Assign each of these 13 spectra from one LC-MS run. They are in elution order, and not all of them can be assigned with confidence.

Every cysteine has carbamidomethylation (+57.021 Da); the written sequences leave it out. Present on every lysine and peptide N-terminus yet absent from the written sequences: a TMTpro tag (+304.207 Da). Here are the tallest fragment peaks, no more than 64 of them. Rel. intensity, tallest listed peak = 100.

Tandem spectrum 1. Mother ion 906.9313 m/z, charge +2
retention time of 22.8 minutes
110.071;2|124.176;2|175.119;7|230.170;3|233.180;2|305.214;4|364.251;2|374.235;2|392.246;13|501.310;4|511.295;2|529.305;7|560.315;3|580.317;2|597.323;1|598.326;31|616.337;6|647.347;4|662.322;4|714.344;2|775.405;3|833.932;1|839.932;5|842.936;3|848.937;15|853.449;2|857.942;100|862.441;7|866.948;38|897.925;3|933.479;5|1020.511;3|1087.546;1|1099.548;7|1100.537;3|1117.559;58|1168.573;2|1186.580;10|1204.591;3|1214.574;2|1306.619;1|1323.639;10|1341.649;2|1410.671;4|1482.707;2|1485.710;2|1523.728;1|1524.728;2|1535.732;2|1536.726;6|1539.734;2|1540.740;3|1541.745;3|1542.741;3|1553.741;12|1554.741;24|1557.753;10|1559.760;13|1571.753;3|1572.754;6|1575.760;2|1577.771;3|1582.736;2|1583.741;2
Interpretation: SHS[+79.9663]PSASQSGSQLR
ID confidence: 99%
Share of listed intensity explained: 60%; Taxon: Homo sapiens
Peaks accounted for:
857.942  prec-H3PO4++
1117.559  y11
598.326  b3-H3PO4
392.246  b1
1186.580  y12-H3PO4
1323.639  y13-H3PO4
1099.548  y11-H2O
175.119  y1
529.305  b2
862.441  y8
933.479  y9
662.322  y13-H3PO4++
501.310  a2
647.347  y6
305.214  intact tag
1100.537  y11-NH3
560.315  y5
775.405  y7
897.925  prec-H2O++
1020.511  y10
364.251  a1
511.295  b2-H2O
110.071  immonium H
714.344  b12-H3PO4++
853.449  b6-H3PO4

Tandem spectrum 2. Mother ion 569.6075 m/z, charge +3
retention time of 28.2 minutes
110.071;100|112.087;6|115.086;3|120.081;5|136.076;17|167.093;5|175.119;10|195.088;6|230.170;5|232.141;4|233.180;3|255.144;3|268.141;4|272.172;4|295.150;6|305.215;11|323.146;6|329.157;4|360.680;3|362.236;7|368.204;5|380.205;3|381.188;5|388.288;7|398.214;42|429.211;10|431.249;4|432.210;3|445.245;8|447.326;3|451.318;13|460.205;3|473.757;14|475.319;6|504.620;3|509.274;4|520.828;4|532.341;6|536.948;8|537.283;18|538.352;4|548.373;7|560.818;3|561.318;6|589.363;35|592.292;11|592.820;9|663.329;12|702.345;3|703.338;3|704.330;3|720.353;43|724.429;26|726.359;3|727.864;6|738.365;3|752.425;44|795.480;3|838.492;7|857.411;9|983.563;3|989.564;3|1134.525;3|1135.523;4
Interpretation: GLGGYHGAGHPS[+79.9663]GR
ID confidence: 99%
Share of listed intensity explained: 73%; Taxon: Homo sapiens
Peaks accounted for:
110.071  immonium H
752.425  b5
720.353  y8-H3PO4
398.214  y4-H3PO4
589.363  b4
724.429  a5
136.076  immonium Y
473.757  b7++
663.329  y7-H3PO4
592.292  y6-H3PO4
305.215  intact tag
175.119  y1
429.211  y9-H3PO4++
857.411  y9-H3PO4
445.245  b6++
536.948  prec-H3PO4+++
362.236  b1
195.088  int. HG
112.087  immonium R-NH3
323.146  int. HGAG
475.319  b2
532.341  b3
167.093  int. HG-CO
509.274  b8++
232.141  y2
268.141  y5-H3PO4++
360.680  y8-H3PO4++
1134.525  y12-H3PO4
447.326  a2

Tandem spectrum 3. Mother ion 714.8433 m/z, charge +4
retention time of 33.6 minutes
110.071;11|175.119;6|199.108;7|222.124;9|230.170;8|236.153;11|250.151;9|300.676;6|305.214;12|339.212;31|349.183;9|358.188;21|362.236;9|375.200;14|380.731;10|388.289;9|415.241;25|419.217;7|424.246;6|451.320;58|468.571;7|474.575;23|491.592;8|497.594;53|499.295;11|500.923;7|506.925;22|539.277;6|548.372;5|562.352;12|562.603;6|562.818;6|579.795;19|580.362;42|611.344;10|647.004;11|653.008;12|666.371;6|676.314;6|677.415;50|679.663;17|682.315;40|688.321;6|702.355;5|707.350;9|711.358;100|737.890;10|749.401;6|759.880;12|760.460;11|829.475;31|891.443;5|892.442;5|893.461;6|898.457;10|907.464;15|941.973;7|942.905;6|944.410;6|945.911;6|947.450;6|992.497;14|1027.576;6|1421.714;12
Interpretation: GHTDTEGRPPS[+79.9663]PPPTST[+79.9663]PEK
ID confidence: 95%
Share of listed intensity explained: 51%; Taxon: Homo sapiens
Peaks accounted for:
711.358  b11-H3PO4++
451.320  y1
677.415  y3
580.362  y2
339.212  y3++
358.188  b4++
579.795  b8++
907.464  b15-H3PO4++
562.352  y2-H2O
759.880  b12-H3PO4++
305.214  intact tag
1421.714  b11-H3PO4
499.295  b2
110.071  immonium H
760.460  y4-H3PO4
380.731  y4-H3PO4++
349.183  b4-H2O++
362.236  b1
250.151  b2++
199.108  int. PT
419.217  b9+++
424.246  y5-H3PO4++
300.676  b3++
947.450  b15-H2O++

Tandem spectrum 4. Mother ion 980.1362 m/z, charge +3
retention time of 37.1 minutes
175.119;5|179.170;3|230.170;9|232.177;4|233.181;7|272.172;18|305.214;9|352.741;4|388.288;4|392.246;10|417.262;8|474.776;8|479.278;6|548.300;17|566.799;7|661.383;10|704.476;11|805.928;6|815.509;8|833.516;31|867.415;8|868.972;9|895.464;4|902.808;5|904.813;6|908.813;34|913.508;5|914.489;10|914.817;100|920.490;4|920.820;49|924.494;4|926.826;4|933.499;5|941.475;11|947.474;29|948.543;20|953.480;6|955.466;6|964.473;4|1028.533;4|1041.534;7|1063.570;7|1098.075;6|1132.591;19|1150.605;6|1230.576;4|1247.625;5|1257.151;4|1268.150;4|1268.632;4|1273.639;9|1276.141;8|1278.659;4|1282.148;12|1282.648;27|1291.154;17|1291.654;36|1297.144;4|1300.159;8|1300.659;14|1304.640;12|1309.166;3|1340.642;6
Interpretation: SSS[+79.9663]ISEEKGDS[+79.9663]DDEKPR
ID confidence: 95%
Share of listed intensity explained: 38%; Taxon: Homo sapiens
Peaks accounted for:
833.516  y4
947.474  prec-H3PO4+++
948.543  y5
1132.591  y7-H3PO4
272.172  y2
548.300  b3-H3PO4
1304.640  y9-H3PO4
704.476  y3
392.246  b1
661.383  b4-H3PO4
868.972  y10-H3PO4++
305.214  intact tag
417.262  y4++
474.776  y5++
815.509  y4-H2O
566.799  y7-H3PO4++
1063.570  y6
1041.534  y13-H3PO4++
805.928  b10-H3PO4++
1098.075  y14-H3PO4++
479.278  b2
933.499  y11-H3PO4++
175.119  y1
1247.625  y8-H3PO4
1230.576  y7
352.741  y3++

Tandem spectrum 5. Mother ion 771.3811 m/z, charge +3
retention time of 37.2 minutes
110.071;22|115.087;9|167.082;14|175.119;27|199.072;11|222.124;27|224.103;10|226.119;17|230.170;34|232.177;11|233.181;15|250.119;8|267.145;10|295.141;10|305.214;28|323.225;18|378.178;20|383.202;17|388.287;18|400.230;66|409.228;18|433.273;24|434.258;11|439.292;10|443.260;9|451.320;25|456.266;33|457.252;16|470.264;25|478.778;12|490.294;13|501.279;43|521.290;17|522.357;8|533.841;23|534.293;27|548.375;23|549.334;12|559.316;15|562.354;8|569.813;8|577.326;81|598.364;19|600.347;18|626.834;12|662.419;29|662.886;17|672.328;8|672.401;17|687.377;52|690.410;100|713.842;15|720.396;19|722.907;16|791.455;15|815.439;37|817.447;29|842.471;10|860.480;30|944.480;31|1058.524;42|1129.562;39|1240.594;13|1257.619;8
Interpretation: QGSITS[+79.9663]PQANEQSVTPQR
ID confidence: 98%
Share of listed intensity explained: 54%; Taxon: Homo sapiens
Peaks accounted for:
690.410  b4
577.326  b3
400.230  y3
687.377  y6
501.279  y4
1058.524  y9
1129.562  y10
815.439  y7
944.480  y8
860.480  b6-H3PO4
662.419  a4
305.214  intact tag
175.119  y1
433.273  b1
600.347  y5
383.202  y3-NH3
672.401  b4-H2O
226.119  int. PQ
791.455  b5
559.316  b3-H2O
490.294  b2
1240.594  y11-NH3
549.334  a3
1257.619  y11

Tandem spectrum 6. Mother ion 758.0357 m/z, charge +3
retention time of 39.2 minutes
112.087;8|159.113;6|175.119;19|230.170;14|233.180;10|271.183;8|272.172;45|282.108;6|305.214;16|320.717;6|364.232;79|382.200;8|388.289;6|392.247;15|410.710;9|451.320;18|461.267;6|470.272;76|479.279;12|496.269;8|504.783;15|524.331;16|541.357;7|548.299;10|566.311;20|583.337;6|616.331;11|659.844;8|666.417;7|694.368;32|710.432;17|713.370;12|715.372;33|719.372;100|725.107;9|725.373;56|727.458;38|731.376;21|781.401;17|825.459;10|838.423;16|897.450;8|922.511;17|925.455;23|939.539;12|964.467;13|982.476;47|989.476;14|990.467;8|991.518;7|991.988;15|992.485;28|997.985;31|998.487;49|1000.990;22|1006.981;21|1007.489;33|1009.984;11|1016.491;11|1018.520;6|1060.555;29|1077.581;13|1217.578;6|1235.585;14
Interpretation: SSSQSGSGPSS[+79.9663]PDSVLRPR
ID confidence: 98%
Share of listed intensity explained: 53%; Taxon: Homo sapiens
Peaks accounted for:
364.232  y6++
470.272  y8++
725.373  prec-H3PO4+++
982.476  b8
272.172  y2
727.458  y6
694.368  b4
925.455  b7
566.311  b3
175.119  y1
781.401  b5
922.511  y8-NH3
710.432  y6-NH3
838.423  b6
524.331  y4-NH3
305.214  intact tag
504.783  y9-H3PO4++
392.247  b1
1235.585  b11-H3PO4
964.467  b8-H2O
939.539  y8
479.279  b2
548.299  b3-H2O
825.459  y7-NH3
271.183  y4++
112.087  immonium R-NH3
541.357  y4
320.717  y5++
461.267  b2-H2O

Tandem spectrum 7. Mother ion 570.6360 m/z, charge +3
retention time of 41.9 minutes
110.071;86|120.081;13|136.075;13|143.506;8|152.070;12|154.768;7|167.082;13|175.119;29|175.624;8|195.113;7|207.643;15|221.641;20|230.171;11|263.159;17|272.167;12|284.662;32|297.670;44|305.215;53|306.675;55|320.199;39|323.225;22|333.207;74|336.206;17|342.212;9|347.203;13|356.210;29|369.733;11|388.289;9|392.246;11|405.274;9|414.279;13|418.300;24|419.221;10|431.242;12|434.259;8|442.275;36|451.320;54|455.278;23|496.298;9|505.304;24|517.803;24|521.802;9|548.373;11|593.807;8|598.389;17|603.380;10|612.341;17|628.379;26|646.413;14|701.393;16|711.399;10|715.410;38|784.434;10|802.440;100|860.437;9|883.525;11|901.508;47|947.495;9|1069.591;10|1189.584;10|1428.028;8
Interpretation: HTS[+79.9663]VVSSGPSVLR
ID confidence: 55%
Alternatives: HT[+79.9663]SVVSSGPSVLR, probability 45%
Positional isomers that this scan does not fully resolve.
Taxon: Homo sapiens
Peaks accounted for (best match):
802.440  y8
110.071  immonium H
306.675  b3-H3PO4++
305.215  intact tag
901.508  y9
715.410  y7
442.275  b1
175.119  y1
356.210  b4-H3PO4++
628.379  y6
221.641  b1++
263.159  b2-H2O++
612.341  b3-H3PO4
414.279  a1
272.167  b2++
784.434  y8-H2O
1069.591  y11-H3PO4

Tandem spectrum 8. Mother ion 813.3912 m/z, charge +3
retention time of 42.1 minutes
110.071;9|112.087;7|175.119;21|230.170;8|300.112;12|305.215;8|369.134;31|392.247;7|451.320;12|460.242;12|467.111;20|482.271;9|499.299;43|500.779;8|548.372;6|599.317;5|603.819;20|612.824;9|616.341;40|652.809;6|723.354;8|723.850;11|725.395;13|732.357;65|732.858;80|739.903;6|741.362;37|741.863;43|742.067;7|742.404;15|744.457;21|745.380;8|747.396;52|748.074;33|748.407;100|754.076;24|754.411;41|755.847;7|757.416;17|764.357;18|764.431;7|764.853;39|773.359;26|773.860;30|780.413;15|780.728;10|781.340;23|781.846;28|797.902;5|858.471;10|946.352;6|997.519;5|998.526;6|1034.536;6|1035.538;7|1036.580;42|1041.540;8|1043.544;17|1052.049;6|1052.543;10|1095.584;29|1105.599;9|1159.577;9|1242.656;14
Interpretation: SSGAGT[+79.9663]PRHS[+79.9663]PTLPEPGGLR
ID confidence: 65%
Alternatives: SS[+79.9663]GAGTPRHS[+79.9663]PTLPEPGGLR, probability 25%; anything else, probability 10%
Positional isomers that this scan does not fully resolve.
Taxon: Homo sapiens
Peaks accounted for (best match):
748.407  y14-H3PO4++
747.396  b6-H3PO4
499.299  y5
1036.580  y10
175.119  y1
1242.656  y12-H3PO4
725.395  y7
780.728  prec-H3PO4+++
1105.599  y11-H3PO4
110.071  immonium H
482.271  y5-NH3
305.215  intact tag
500.779  b8-H3PO4++
112.087  immonium R-NH3
392.247  b1
652.809  b10-H3PO4++

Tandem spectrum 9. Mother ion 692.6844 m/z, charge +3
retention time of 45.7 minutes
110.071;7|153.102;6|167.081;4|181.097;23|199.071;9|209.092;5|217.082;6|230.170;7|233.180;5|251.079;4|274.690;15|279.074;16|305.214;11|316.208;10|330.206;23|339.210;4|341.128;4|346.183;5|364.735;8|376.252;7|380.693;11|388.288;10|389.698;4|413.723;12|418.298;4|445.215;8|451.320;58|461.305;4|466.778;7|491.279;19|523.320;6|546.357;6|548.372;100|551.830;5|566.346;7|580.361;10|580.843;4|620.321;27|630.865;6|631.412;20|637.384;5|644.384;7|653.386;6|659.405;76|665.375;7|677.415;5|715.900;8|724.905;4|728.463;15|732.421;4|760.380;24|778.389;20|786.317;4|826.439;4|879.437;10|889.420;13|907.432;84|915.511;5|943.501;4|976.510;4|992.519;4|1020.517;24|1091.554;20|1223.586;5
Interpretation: LGAGEGGEASVS[+79.9663]PEK
ID confidence: 70%
Alternatives: LGAGEGGEAS[+79.9663]VSPEK, probability 20%
Positional isomers that this scan does not fully resolve.
Taxon: Homo sapiens
Peaks accounted for (best match):
659.405  y3-H2O
451.320  y1
330.206  y3-H2O++
305.214  intact tag
580.361  y2
546.357  b3
677.415  y3
732.421  b5
339.210  y3++
418.298  b1

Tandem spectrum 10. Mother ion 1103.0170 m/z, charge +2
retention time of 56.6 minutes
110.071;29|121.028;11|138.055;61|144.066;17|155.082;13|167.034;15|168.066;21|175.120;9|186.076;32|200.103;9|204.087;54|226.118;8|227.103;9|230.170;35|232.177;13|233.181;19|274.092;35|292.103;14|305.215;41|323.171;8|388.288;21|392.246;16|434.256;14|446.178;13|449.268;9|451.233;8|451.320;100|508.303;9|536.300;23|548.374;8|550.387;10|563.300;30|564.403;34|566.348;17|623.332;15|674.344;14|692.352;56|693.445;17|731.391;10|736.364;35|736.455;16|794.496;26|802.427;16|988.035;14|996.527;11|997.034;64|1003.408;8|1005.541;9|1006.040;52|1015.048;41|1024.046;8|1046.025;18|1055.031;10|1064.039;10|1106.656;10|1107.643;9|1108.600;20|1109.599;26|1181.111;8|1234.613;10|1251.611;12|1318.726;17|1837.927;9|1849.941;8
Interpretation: SGSSS[+79.9663]PDS[+79.9663]EITELK
ID confidence: 98%
Share of listed intensity explained: 26%; Taxon: Homo sapiens
Peaks accounted for:
451.320  y1
692.352  b5-H3PO4
305.215  intact tag
564.403  y2
794.496  y4
536.300  b3
693.445  y3
392.246  b1
623.332  b4
449.268  b2
508.303  a3

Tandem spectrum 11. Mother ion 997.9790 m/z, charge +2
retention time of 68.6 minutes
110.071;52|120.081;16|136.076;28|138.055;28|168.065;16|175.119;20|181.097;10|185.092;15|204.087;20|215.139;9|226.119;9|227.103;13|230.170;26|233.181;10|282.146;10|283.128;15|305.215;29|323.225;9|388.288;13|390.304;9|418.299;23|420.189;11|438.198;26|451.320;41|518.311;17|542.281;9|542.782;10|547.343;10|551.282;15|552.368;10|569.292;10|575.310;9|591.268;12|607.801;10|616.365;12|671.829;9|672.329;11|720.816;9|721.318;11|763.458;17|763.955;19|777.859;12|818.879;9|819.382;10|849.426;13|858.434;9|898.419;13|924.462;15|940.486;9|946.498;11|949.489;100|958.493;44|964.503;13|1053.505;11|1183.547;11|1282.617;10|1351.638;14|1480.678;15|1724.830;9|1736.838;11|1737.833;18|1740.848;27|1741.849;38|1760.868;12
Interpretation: LES[+79.9663]VEEYNELMVR
ID confidence: 90%
Share of listed intensity explained: 16%; Taxon: Homo sapiens
Peaks accounted for:
305.215  intact tag
136.076  immonium Y
418.299  b1
175.119  y1
518.311  y4
924.462  y7
616.365  b3-H3PO4
1053.505  y8
547.343  b2
390.304  a1

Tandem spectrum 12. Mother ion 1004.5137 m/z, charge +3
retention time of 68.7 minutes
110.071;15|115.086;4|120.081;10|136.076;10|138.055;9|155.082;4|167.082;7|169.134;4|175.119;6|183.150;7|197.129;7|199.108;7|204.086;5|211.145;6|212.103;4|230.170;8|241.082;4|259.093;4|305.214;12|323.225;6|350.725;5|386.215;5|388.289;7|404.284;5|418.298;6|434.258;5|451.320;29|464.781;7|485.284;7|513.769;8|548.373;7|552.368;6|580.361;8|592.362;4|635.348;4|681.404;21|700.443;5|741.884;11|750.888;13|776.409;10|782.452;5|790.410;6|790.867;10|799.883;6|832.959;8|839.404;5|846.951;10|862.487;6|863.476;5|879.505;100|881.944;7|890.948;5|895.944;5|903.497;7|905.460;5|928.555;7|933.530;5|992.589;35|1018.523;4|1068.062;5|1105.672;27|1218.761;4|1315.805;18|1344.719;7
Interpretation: VRAS[+79.9663]LDSAGGSGSS[+79.9663]PILLPTPVVGGPR
ID confidence: 85%
Alternatives: VRAS[+79.9663]LDSAGGSGS[+79.9663]SPILLPTPVVGGPR, probability 10%
Positional isomers that this scan does not fully resolve.
Share of listed intensity explained: 55%; Taxon: Homo sapiens
Peaks accounted for (best match):
879.505  y9
992.589  y10
1105.672  y11
681.404  y7
1315.805  y13
305.214  intact tag
513.769  b6++
183.150  int. PI-CO
1344.719  b12-H3PO4
464.781  b6-H3PO4++
197.129  int. PV
485.284  y5
928.555  b6-H3PO4
199.108  int. PT
211.145  int. PI
799.883  b14-H3PO4++
862.487  y9-NH3
175.119  y1
700.443  b4-H3PO4
782.452  y8
404.284  b1
905.460  y19-H2O++
350.725  b4-H3PO4++
386.215  y4
212.103  int. GGP
155.082  int. GP
1218.761  y12
169.134  int. PV-CO

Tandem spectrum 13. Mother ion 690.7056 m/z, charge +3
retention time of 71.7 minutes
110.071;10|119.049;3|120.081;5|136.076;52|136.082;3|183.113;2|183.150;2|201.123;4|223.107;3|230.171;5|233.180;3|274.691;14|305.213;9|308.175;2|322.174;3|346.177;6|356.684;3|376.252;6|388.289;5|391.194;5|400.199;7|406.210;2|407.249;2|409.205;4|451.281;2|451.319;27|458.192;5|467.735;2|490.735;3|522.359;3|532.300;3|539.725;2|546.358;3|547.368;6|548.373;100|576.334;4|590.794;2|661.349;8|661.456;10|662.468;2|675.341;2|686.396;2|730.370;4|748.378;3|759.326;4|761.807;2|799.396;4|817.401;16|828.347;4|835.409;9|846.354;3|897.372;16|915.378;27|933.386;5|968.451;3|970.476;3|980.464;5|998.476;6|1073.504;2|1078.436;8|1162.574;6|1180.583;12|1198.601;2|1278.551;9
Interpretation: ASS[+79.9663]ESSYLSILPK
ID confidence: 55%
Alternatives: AS[+79.9663]SESSYLSILPK, probability 45%
Positional isomers that this scan does not fully resolve.
Taxon: Homo sapiens
Peaks accounted for (best match):
548.373  y2
136.076  immonium Y
451.319  y1
915.378  b6-H2O
274.691  y2++
661.456  y3
835.409  b6-H3PO4
305.213  intact tag
1278.551  b9-H2O
1078.436  b7-H2O
661.349  b4-H3PO4
998.476  b7-H3PO4
376.252  b1
933.386  b6
201.123  int. LS
759.326  b4
828.347  b5-H2O
532.300  b3-H3PO4
846.354  b5
748.378  b5-H3PO4
183.113  int. LS-H2O
1198.601  b9-H3PO4

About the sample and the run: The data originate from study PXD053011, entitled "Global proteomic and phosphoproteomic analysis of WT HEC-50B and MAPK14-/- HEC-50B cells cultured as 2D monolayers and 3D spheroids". Organism of origin: Homo sapiens. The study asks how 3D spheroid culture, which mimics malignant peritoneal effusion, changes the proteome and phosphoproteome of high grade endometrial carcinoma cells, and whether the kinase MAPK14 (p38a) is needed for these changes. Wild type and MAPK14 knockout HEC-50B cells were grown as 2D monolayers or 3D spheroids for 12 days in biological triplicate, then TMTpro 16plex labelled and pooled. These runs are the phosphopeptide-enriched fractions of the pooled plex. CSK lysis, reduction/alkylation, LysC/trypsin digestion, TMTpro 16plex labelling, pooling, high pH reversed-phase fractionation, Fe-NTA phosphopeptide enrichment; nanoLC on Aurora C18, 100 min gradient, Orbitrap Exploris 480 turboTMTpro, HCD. Sample details: strain: HEC-50B; material: cells; time: 12 days culture; extract: phosphopeptides (Fe-NTA enrichment); mixed conditions: wild type and MAPK14 knockout, 2D monolayer and 3D spheroid; fraction: 4. The proteins had been digested by trypsin. Acquisition details: instrument Orbitrap Exploris 480, fragmentation HCD.